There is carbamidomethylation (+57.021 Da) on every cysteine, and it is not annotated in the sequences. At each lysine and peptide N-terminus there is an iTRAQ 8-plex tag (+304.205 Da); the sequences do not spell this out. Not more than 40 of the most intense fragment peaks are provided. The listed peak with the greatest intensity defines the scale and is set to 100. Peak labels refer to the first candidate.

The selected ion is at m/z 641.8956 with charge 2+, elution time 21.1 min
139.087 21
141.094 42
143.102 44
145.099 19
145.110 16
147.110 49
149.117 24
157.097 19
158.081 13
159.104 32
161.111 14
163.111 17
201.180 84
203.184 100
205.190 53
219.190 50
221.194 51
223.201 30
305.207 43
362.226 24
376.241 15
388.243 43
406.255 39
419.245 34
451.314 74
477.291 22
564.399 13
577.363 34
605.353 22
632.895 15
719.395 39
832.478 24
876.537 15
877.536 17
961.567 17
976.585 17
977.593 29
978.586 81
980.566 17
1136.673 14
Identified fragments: 406.255 b1, 451.314 y1, 477.291 b2, 564.399 y2, 605.353 b4, 632.895 precursor-H2O²⁺, 719.395 b5, 832.478 b6, 877.536 y6
Possible sequences:
1. TAGANLK | 98%
Mods: only the fixed ones; Molecular formula: C42[13C]14H99N15[15N]2O16; Calculated monoisotopic mass: 1281.7866 Da; Precursor mass error: -7.8 ppm; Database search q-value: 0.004

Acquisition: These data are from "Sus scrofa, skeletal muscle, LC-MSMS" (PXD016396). This one is from Sus scrofa domesticus. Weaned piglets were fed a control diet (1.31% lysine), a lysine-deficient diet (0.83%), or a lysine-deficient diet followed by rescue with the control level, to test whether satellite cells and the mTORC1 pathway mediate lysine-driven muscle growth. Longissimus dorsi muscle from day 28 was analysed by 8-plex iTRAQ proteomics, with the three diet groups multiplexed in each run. Muscle lysed in SDS/urea buffer with PMSF, reduced with TCEP, alkylated with iodoacetamide, trypsin digested, iTRAQ 8-plex labelled, pooled and fractionated; nano-LC-MS/MS on an Orbitrap instrument. Sample conditions: run type: fraction series; strain: Duroc x Landrace x Large White crossbred; material: longissimus dorsi skeletal muscle; multiplexed diets: control (1.31% lysine), lysine deficiency (0.83% lysine), lysine rescue, pooled reference; fraction: 12. Proteolysis was carried out with trypsin. MS/MS on Orbitrap Fusion, fragmentation by HCD.